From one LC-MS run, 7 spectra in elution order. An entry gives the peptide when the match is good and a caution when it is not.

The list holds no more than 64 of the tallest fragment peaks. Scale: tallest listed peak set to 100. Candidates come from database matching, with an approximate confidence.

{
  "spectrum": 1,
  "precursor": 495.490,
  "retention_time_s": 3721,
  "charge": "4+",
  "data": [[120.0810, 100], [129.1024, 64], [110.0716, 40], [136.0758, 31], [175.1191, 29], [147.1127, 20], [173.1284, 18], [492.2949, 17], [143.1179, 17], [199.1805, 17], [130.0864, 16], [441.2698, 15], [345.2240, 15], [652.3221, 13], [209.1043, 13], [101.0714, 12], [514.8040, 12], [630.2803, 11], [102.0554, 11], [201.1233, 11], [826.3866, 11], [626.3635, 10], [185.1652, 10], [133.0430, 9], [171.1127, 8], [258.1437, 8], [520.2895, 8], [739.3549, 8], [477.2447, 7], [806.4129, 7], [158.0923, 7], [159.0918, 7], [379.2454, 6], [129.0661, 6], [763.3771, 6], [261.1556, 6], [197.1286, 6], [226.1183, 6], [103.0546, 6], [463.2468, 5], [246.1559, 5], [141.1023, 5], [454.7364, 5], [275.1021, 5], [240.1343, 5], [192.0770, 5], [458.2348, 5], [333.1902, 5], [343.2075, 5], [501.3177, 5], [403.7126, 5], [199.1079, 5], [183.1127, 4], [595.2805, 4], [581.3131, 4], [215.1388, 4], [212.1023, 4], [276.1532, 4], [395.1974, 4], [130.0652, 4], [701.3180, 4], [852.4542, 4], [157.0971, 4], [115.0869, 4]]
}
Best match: KLHPTDNFAQ(+0.98)SSC(+57.02)FGLR (prob. 0.95)
Labelled peaks:
* 110.07 = imm H
* 120.08 = imm F
* 133.04 = imm C(cam)
* 158.09 = y1-NH3
* 175.12 = y1
* 345.22 = y3
* 379.25 = b3
* 395.20 = b7-NH3^2
* 403.71 = b7^2
* 477.24 = b8^2
* 492.29 = y4
* 652.32 = y5
* 739.35 = y6
* 806.41 = b7
* 826.39 = y7

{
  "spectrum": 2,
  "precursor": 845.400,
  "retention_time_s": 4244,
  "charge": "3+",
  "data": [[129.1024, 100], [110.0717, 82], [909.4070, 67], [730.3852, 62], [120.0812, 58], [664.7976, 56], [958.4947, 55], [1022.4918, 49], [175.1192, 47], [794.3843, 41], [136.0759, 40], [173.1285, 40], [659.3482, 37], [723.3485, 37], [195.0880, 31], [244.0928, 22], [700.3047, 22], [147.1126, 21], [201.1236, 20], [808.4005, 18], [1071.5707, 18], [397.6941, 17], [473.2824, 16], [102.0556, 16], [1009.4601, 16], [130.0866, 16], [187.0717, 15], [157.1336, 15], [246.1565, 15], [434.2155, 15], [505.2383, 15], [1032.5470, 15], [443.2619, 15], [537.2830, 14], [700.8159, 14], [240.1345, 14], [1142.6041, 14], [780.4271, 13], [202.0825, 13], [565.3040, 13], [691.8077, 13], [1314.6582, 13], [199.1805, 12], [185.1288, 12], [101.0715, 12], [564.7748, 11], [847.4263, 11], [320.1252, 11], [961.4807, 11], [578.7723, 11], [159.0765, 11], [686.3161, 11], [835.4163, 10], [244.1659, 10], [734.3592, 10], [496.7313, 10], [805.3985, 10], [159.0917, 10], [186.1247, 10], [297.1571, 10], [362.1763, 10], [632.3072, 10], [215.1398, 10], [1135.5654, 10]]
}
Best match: HGKELGGESNFGDALLDAGESM(+15.99)KR (prob. 0.99)
Labelled peaks:
* 102.06 = imm E
* 110.07 = imm H
* 120.08 = imm F
* 157.13 = int. AL-CO
* 159.08 = int. GE-CO
* 175.12 = y1
* 185.13 = int. AL
* 186.12 = int. GK
* 187.07 = int. GE
* 195.09 = b2
* 202.08 = int. SN
* 244.09 = int. GGE
* 320.13 = int. FGD
* 362.18 = y6^2
* 397.69 = y7^2
* 434.22 = b4-H2O
* 473.28 = y4-CH4SO
* 496.73 = b10-NH3^2
* 505.24 = b10^2
* 537.28 = y4
* 565.30 = b5
* 578.77 = b11^2
* 659.35 = y6-CH4SO
* 664.80 = b13^2
* 691.81 = b14-NH3^2
* 700.30 = b14^2
* 723.35 = y6
* 730.39 = y7-CH4SO
* 794.38 = y7
* 808.40 = b8
* 909.41 = y8
* 958.49 = y9-CH4SO
* 1009.46 = b10
* 1022.49 = y9
* 1135.57 = y10
* 1314.66 = y13-CH4SO

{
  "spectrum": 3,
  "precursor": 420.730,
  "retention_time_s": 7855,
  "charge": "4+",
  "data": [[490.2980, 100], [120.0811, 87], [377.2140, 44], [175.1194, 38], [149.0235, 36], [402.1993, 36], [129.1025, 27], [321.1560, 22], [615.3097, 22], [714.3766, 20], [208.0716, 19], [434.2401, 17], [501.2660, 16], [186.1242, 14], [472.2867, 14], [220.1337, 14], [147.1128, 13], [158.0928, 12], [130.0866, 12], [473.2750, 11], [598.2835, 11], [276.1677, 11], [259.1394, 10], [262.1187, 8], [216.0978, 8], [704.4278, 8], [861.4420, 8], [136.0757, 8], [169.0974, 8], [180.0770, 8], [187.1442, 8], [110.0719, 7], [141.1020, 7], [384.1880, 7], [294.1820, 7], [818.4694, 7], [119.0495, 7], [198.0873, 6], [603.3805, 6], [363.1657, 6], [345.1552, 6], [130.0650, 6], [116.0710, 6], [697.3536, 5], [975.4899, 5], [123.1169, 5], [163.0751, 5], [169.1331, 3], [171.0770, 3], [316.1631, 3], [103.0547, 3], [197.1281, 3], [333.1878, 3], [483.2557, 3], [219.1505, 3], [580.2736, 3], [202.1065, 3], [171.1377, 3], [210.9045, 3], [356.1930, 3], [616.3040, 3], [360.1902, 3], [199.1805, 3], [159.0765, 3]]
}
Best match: KGTDVNVFN(+0.98)TILTTR (prob. 0.70); KGTDVNVFNTILTTR with an M+1 precursor (prob. 0.30)
Labelled peaks, taking the likeliest candidate:
* 120.08 = imm F
* 158.09 = y1-NH3
* 159.08 = int. GT
* 169.10 = b2-NH3
* 175.12 = y1
* 186.12 = b2
* 259.14 = y2-NH3
* 276.17 = y2
* 360.19 = y3-NH3
* 377.21 = y3
* 384.19 = b4-H2O
* 402.20 = b4
* 472.29 = y4-H2O
* 473.28 = y4-NH3
* 483.26 = b5-H2O
* 490.30 = y4
* 501.27 = b5
* 598.28 = b6-NH3
* 603.38 = y5
* 615.31 = b6
* 697.35 = b7-NH3
* 704.43 = y6
* 714.38 = b7
* 861.44 = b8

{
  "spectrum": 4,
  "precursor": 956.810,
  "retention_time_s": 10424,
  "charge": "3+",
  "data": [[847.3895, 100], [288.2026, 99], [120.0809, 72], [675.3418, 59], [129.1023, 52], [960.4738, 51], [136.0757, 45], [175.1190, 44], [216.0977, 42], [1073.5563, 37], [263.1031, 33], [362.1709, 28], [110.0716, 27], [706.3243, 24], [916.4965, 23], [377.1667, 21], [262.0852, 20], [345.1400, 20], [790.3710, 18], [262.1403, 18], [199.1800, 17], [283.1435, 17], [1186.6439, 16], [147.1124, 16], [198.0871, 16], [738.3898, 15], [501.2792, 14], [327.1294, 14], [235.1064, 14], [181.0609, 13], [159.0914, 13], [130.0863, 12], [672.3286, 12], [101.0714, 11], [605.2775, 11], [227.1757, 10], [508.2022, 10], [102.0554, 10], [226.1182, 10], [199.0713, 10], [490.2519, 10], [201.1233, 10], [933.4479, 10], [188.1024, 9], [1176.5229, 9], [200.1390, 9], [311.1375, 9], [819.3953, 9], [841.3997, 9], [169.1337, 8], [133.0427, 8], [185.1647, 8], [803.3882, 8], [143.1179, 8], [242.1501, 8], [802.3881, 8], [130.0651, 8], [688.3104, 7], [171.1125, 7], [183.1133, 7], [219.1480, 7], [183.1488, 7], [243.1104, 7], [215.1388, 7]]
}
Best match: NTEYFNQLKDNSNIILLGDSQGDLR with an M+1 precursor (prob. 0.80)
Labelled peaks:
* 101.07 = imm Q
* 102.06 = imm E
* 120.08 = imm F
* 136.08 = imm Y
* 143.12 = int. LG-CO
* 171.11 = int. LG
* 175.12 = y1
* 188.10 = a2
* 198.09 = b2-H2O
* 199.07 = b2-NH3
* 199.18 = int. II-CO
* 216.10 = b2
* 227.18 = int. II
* 242.15 = int. QL
* 243.11 = int. NQ
* 283.14 = int. YF-CO
* 288.20 = y2
* 311.14 = int. YF
* 327.13 = b3-H2O
* 345.14 = b3
* 508.20 = b4
* 675.34 = y6
* 790.37 = y7
* 841.40 = b14^2
* 847.39 = y8
* 960.47 = y9
* 1073.56 = y10
* 1186.64 = y11

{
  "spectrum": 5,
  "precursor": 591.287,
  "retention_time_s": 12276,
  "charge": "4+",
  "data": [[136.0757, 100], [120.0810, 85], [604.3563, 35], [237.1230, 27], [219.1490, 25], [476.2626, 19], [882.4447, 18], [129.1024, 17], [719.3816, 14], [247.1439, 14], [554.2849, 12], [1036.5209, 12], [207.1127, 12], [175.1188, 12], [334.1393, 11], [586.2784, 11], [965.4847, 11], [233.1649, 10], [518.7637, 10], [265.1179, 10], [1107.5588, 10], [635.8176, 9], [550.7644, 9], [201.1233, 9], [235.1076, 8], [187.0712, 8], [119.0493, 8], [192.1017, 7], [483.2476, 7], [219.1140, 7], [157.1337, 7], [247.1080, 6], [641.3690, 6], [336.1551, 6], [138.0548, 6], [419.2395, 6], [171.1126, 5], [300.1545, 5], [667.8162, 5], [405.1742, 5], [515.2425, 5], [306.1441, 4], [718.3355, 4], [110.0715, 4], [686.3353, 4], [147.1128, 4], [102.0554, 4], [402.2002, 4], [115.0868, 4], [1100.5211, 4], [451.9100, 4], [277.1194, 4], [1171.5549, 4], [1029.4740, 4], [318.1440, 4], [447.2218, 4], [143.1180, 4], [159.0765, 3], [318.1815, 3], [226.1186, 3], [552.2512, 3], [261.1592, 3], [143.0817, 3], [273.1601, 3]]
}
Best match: VFIGEFAYTYAAM(+15.99)YDKGPFR (prob. 0.99)
Labelled peaks:
* 102.06 = imm E
* 115.09 = int. AA-CO
* 120.08 = imm F
* 136.08 = imm Y
* 143.08 = int. AA
* 143.12 = int. IG-CO
* 159.08 = int. GE-CO
* 171.11 = int. IG
* 175.12 = y1
* 187.07 = int. GE
* 207.11 = int. AY-CO
* 219.11 = int. FA
* 219.15 = a2
* 233.16 = int. FI-CO
* 235.11 = int. AY
* 237.12 = int. YT-CO
* 247.11 = int. YT-H2O
* 247.14 = b2
* 261.16 = int. FI
* 265.12 = int. YT
* 277.12 = int. EF
* 300.15 = int. IGE
* 306.14 = int. YAA
* 318.14 = int. AYT-H2O
* 318.18 = int. FIG
* 334.14 = int. GEF
* 336.16 = int. AYT
* 405.17 = int. GEFA
* 419.24 = y3
* 447.22 = int. FIGE
* 476.26 = y4
* 483.25 = y8-CH4SO^2
* 515.24 = y8^2
* 518.76 = y9-CH4SO^2
* 550.76 = y9^2
* 554.28 = y10-CH4SO^2
* 586.28 = y10^2
* 604.36 = y5
* 635.82 = y11-CH4SO^2
* 667.82 = y11^2
* 686.34 = y12-CH4SO^2
* 718.34 = y12^2
* 719.38 = y6
* 882.44 = y7
* 965.48 = y8-CH4SO
* 1029.47 = y8
* 1036.52 = y9-CH4SO
* 1100.52 = y9
* 1107.56 = y10-CH4SO
* 1171.55 = y10

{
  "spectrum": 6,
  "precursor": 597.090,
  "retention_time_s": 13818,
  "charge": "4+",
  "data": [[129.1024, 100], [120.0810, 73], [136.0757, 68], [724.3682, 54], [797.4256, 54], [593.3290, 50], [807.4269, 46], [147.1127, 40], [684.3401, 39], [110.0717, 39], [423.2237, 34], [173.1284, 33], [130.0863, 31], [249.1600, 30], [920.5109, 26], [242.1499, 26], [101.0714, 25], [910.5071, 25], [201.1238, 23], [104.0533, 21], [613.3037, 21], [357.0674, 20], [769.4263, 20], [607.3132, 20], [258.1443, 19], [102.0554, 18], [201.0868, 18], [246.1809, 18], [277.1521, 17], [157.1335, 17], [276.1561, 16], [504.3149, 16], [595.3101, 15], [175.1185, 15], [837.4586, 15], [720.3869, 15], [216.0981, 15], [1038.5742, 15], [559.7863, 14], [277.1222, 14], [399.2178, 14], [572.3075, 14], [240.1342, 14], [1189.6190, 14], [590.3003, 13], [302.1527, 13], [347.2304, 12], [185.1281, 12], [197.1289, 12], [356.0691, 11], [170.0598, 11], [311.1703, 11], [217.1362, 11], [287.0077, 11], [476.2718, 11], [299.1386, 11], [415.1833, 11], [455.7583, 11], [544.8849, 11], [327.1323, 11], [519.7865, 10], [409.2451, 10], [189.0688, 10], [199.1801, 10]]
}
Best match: QRAQEALLQLSQVLSLMETVK (prob. 0.90)
Labelled peaks:
* 101.07 = a1
* 102.06 = imm E
* 104.05 = imm M
* 129.10 = y1-H2O
* 130.09 = y1-NH3
* 147.11 = y1
* 246.18 = y2
* 347.23 = y3
* 399.22 = b7^2
* 455.76 = b8^2
* 476.27 = y4
* 519.79 = b9^2
* 607.31 = y5
* 613.30 = b5
* 684.34 = b6
* 720.39 = y6
* 769.43 = a7
* 797.43 = b7
* 807.43 = y7
* 910.51 = b8
* 920.51 = y8
* 1038.57 = b9

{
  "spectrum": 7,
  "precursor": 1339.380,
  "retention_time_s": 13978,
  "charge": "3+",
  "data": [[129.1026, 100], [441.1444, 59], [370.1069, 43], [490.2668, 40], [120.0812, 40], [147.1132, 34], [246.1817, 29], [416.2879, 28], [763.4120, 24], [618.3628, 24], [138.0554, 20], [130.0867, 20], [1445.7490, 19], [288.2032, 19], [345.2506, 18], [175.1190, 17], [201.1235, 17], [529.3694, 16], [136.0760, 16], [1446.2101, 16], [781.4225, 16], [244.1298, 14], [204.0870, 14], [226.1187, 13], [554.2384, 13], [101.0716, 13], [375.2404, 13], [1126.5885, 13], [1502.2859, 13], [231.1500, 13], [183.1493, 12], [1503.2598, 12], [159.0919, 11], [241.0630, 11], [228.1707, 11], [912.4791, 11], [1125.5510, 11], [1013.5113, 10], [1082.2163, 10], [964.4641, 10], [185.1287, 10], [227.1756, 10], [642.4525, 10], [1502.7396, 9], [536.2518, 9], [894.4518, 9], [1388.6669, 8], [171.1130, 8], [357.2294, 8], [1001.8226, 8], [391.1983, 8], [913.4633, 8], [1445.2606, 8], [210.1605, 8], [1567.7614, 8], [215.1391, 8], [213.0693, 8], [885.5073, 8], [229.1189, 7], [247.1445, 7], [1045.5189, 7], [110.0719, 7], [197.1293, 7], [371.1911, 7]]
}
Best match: KVFDKYMTISGFQIEETIDRETSGNLEQLLLAVVK with an M+1 precursor (prob. 0.85)
Labelled peaks:
* 101.07 = imm Q
* 120.08 = imm F
* 129.10 = y1-H2O
* 130.09 = y1-NH3
* 136.08 = imm Y
* 147.11 = y1
* 171.11 = int. AV
* 185.13 = int. LA
* 197.13 = int. TI-H2O
* 201.12 = int. IS
* 210.16 = b2-H2O
* 215.14 = int. TI
* 227.18 = int. LL
* 228.17 = b2
* 229.12 = int. ID
* 244.13 = int. DK
* 246.18 = y2
* 247.14 = int. VF
* 345.25 = y3
* 357.23 = b3-H2O
* 371.19 = int. QIE
* 375.24 = b3
* 391.20 = int. FDK
* 416.29 = y4
* 490.27 = b4
* 529.37 = y5
* 618.36 = b5
* 642.45 = y6
* 763.41 = b6-H2O
* 781.42 = b6
* 885.51 = y16^2
* 894.45 = b15^2
* 912.48 = b7
* 1013.51 = b8
* 1126.59 = b9
* 1388.67 = b24^2
* 1445.26 = y26^2

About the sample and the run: The sample comes from Homo sapiens. Sample details: material: primary fibroblasts; treatment: untreated control; extract: cytoplasmic fraction; method: LC-MS/MS data-dependent, Q Exactive, label-free. Protein digestion was performed with trypsin. Ions fragmented via HCD.